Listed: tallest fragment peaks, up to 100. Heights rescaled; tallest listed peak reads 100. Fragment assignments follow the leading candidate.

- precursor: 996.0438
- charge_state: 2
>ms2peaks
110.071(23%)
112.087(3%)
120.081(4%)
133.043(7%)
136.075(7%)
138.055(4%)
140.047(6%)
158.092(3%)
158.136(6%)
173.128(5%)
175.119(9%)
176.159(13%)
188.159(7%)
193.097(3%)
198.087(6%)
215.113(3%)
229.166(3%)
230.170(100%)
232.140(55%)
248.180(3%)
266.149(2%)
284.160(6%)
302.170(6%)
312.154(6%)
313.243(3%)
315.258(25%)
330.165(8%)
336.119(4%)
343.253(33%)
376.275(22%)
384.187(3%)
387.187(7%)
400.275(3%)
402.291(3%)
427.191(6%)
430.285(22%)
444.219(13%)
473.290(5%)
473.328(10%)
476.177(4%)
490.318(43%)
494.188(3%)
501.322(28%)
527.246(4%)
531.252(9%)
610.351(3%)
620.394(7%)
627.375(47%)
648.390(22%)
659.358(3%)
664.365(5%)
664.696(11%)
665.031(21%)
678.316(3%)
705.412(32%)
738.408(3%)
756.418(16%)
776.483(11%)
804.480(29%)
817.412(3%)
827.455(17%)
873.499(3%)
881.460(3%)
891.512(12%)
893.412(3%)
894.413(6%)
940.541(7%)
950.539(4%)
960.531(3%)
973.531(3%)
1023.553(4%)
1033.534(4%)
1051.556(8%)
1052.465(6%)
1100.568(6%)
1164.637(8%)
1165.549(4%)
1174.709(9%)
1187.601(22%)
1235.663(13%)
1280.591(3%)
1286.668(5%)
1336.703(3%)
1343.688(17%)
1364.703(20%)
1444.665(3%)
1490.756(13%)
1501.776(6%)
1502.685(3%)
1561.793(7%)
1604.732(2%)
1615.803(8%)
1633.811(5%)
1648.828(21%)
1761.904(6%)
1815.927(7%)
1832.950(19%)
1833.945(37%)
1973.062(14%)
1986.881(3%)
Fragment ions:
376.275	y1
490.318	y2
627.375	y3
756.418	y4
827.455	y5
940.541	y6
1100.568	y7
1187.601	y8
1286.668	y9
1343.688	y10
1490.756	y11
1561.793	y12
1648.828	y13
343.253	b1
430.285	b2
501.322	b3
648.390	b4
705.412	b5
804.480	b6
891.512	b7
1235.663	b10
1364.703	b11
1501.776	b12
1615.803	b13
473.290	y2-NH3
610.351	y3-NH3
738.408	y4-H2O
873.499	b7-H2O
1033.534	b8-H2O
315.258	a1
402.291	a2
473.328	a3
620.394	a4
776.483	a6
1336.703	a11
110.071	imm H
120.081	imm F
133.043	imm C(cam)
230.170	intact tag
Proposed peptides:
1. (+229.16)-ISAFGVSC(+57.02)LAEHNK(+229.16) 99%
Calculated monoisotopic mass: 1990.0712 Da; Precursor error: +0.9 ppm; Matched intensity: 61%; Cleavages seen: 13 of 13; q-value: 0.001; Taxon: Nematostella vectensis; Neutral mass: 1990.073 Da; Termini: one end was not made by the enzyme; Order not shown by the fragments: none

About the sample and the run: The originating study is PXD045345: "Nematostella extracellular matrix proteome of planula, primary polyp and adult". Sample from Nematostella vectensis. The sample: material: decellularized mesoglea (extracellular matrix). Digest: trypsin. Mass spectrometer: Q Exactive.